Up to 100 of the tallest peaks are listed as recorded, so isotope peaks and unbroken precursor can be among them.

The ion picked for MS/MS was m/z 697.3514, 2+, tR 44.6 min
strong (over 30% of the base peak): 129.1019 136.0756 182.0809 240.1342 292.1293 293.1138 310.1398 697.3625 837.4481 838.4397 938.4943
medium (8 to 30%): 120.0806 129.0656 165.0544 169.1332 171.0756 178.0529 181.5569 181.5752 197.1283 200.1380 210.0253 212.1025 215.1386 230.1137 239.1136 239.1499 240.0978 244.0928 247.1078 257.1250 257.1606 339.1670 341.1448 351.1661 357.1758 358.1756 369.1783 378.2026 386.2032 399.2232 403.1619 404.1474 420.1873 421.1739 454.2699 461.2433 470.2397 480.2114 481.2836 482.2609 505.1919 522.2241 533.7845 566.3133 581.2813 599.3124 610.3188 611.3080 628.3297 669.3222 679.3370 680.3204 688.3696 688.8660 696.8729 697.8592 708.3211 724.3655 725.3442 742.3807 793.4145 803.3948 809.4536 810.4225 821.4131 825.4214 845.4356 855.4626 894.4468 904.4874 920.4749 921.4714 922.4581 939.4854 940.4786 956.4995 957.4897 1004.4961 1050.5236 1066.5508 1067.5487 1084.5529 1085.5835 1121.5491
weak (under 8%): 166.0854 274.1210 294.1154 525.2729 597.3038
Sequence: QKEIENLTQQY 0.99
Mods: none; Elemental formula: C60H96N16O22; Matched intensity: 50%; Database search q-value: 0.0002; From protein: Myosin-11 (MYH11, P35749); Location: 1398-1408; Taxon: Homo sapiens; Measured neutral mass: 1392.688 Da
Interpreted peaks: Imm-Y = 136.08, y1 = 182.08, LT-H2O internal = 197.13, TQ-H2O internal = 212.10, LT internal = 215.14, TQ internal = 230.11, b2-H2O = 239.15, b2-NH3 = 240.13, EN internal = 244.09, QQ internal = 257.13, b2 = 257.16, y2-H2O = 292.13, y2-NH3 = 293.11, y2-NH3 M+1 = 294.12, y2 = 310.14, IEN-H2O internal = 339.17, IEN internal = 357.18, b3-NH3 = 369.18, b3 = 386.20, y3-H2O = 420.19, y3-NH3 = 421.17, b8-NH3++ = 470.24, b4-NH3 = 482.26, y4-NH3 = 522.22, b9-H2O++ = 533.78, b5-H2O = 610.32, b5-NH3 = 611.31, b5 = 628.33, b6-H2O = 724.37, b6-NH3 = 725.34, b7-H2O = 837.45, b7 = 855.46, b8-H2O = 938.49, b8-NH3 = 939.49, b8 = 956.50, b9-H2O = 1066.55, b9-H2O M+1 = 1067.55, b9 = 1084.55

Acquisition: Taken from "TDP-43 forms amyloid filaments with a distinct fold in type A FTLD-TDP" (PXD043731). Biological source: Homo sapiens. Proteins were digested with chymotrypsin. The instrument was Orbitrap Eclipse, and the fragmentation method was HCD.